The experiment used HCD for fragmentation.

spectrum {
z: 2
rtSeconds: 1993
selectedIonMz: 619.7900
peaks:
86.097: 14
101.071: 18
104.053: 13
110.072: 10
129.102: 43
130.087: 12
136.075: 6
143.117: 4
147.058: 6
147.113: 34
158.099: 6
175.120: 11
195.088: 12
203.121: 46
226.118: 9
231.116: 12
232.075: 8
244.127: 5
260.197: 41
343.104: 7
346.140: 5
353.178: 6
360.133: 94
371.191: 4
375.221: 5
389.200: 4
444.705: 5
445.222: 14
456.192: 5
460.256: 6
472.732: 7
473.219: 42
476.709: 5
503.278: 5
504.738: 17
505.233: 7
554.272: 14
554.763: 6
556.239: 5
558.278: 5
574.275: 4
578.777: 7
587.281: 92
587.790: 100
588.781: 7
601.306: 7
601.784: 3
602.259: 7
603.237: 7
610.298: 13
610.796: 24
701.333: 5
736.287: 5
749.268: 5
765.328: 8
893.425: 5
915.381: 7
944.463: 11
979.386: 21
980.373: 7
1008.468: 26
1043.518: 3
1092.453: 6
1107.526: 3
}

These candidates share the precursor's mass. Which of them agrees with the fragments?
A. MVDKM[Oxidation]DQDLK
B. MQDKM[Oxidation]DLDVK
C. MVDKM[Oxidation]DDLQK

The answer is A.

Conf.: 0.99
Labelled peaks:
- 587.79: precursor-CH4SO^2+
- 203.12: a2
- 129.10: y1-H2O
- 260.20: y2
- 147.11: y1
- 1008.47: y8
- 610.80: precursor-H2O^2+
- 979.39: b8
- 101.07: Q immonium
- 504.74: y8^2+
- 554.27: y9^2+
- 86.10: L/I immonium
- 104.05: M immonium
- 231.12: b2
- 130.09: y1-NH3
- 944.46: y8-CH4SO
- 915.38: b8-CH4SO
- 1092.45: b9
- 503.28: y4
- 893.43: y7
- 346.14: b3
- 736.29: b6
- 375.22: y3
- 1107.53: y9